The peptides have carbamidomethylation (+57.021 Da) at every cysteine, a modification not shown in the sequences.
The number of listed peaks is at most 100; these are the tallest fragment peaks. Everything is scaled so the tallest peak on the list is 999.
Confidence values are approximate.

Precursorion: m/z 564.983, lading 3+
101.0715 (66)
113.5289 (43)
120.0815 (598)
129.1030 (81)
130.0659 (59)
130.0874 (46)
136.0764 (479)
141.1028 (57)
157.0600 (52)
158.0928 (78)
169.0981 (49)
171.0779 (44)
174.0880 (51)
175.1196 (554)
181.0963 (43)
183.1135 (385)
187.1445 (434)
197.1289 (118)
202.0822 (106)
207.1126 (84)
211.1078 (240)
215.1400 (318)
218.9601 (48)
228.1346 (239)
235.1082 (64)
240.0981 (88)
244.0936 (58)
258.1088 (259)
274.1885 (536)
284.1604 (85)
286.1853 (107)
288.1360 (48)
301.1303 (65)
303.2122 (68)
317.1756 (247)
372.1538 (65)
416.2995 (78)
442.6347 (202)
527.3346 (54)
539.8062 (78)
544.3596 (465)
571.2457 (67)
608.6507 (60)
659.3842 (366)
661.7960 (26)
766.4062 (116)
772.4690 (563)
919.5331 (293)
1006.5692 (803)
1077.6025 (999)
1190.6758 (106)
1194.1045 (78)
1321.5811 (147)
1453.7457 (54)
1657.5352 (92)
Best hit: LNSSTIASFIDQIKR (prob. 0.99)
Mods: none; Elemental formula: C74H125N21O24; Calculated mass: 1691.9206 Da; Share of listed intensity explained: 65%; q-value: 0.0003; Protein: Uncharacterized protein (HMPREF9195_00178, A0AA87TG26); Observed mass: 1691.927 Da
Fragment ions: 175.1196 = y1, 303.2122 = y2, 416.2995 = y3, 544.3596 = y4, 659.3842 = y5, 772.4690 = y6, 919.5331 = y7, 1006.5692 = y8, 1077.6025 = y9, 1190.6758 = y10, 228.1346 = b2, 158.0928 = y1-17, 286.1853 = y2-17, 527.3346 = y4-17, 211.1078 = b2-17, 174.0880 = int. NS-28, 187.1445 = int. TI-28, 197.1289 = int. TI-18, 202.0822 = int. NS, 207.1126 = int. SF-28, 215.1400 = int. TI, 235.1082 = int. SF, 244.0936 = int. DQ, 101.0715 = Q immonium, 120.0815 = F immonium

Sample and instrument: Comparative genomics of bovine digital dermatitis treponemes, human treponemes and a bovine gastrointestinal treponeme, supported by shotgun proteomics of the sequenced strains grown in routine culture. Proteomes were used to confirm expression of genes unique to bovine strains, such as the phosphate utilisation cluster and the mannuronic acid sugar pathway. Sample details: material: cell pellet. Cleavage enzyme: trypsin. Acquisition was done on Q Exactive.